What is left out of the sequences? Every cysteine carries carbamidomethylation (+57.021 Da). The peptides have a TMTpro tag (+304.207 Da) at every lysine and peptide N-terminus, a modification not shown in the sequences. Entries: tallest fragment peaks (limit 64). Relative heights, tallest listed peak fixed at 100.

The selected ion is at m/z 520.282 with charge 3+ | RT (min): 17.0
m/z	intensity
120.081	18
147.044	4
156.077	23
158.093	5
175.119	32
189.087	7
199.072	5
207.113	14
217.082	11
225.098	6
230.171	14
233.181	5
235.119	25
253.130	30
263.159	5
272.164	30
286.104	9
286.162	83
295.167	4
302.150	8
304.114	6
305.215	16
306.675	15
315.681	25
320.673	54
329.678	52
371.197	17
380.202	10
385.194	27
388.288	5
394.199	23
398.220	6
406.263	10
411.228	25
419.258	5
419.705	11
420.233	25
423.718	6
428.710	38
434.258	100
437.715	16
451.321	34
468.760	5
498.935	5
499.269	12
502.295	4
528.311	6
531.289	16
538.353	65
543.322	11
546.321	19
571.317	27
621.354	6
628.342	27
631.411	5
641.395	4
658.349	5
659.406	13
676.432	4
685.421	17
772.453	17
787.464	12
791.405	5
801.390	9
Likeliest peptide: EHSESFSK
ID confidence: 99%
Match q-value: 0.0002
Protein: Serine/threonine-protein kinase MRCK beta (Cdc42bpb, Q7TT49)
Species: Rattus norvegicus
Measured neutral mass: 1557.824 Da
Order not fixed by the main ion series: none
Peak assignments:
m/z 120.081: immonium F
m/z 189.087: internal SE-CO
m/z 199.072: internal SE-H2O
m/z 217.082: internal SE
m/z 225.098: internal HS
m/z 286.104: internal SES-H2O
m/z 286.162: b2++
m/z 304.114: internal SES
m/z 305.215: cleaved tag
m/z 320.673: b3-H2O++
m/z 329.678: b3++
m/z 385.194: b4-H2O++
m/z 394.199: b4++
m/z 406.263: a1
m/z 428.710: b5-H2O++
m/z 434.258: b1
m/z 437.715: b5++
m/z 451.321: y1
m/z 538.353: y2
m/z 543.322: a2
m/z 571.317: b2
m/z 658.349: b3
m/z 685.421: y3
m/z 772.453: y4

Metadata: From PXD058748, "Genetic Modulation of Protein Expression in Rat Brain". The sample analysed here came from Rattus norvegicus. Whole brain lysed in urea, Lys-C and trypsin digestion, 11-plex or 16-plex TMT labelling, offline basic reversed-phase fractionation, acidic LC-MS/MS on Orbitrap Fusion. Recorded for this sample: material: whole brain. The enzyme used for digestion was trypsin. Instrument: Orbitrap Fusion; fragmentation: HCD.